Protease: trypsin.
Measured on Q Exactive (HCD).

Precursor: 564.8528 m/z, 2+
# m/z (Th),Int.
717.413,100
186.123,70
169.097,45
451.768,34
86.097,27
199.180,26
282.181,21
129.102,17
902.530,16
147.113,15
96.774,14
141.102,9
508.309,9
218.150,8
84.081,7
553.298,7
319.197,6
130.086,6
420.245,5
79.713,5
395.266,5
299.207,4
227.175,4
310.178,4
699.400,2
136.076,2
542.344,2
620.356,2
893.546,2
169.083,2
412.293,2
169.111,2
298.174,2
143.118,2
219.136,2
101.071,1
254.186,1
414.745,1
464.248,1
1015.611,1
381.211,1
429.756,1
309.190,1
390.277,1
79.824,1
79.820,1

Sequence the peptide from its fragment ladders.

The precursor appears at m/z 564.8528 with charge 2+; its neutral mass is 1127.691 Da.

y ions, from the C-terminus, starting at water plus a proton (19.018):
y1 147.113: +128.095 = K
y2 218.150: +71.037 = A
y3 319.197: +101.047 = T
y4 420.245: +101.048 = T
y6 620.356: +200.111 = perhaps L/I + S, or T + V (order unknown)
y7 717.413: +97.057 = P
y8 902.530: +185.117 = K(+57.02)
y9 1015.611: +113.081 = L/I
What is left from the last y ion to MH+: 113.09 = L/I

b ions, from the N-terminus, starting at a proton (1.007):
b2 227.175: +226.168 = a mass that would fit L/I + L/I
b3 412.293: +185.118 = K(+57.02)

Result: LLK(cam)P[gap 200.111]TTAK, incomplete where a mass is shown. I and L are not distinguished.

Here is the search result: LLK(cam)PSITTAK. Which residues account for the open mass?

200.111 = SI (calculated 200.116)
Whole peptide: calculated 1127.691 Da, measured 1127.691.

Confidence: 90%
Identified fragments: 717.41: y7 | 451.77: y8 2+ | 86.10: immonium L/I | 199.18: a2 | 129.10: y1-H2O | 902.53: y8 | 147.11: y1 | 508.31: y9 2+ | 218.15: y2 | 84.08: immonium K-NH3 | 319.20: y3 | 130.09: y1-NH3 | 420.25: y4 | 395.27: b3-NH3 | 299.21: internal LK(cam) | 227.18: b2 | 699.40: y7-H2O | 620.36: y6 | 893.55: b8-H2O | 412.29: b3 | 298.17: internal PSI | 1015.61: y9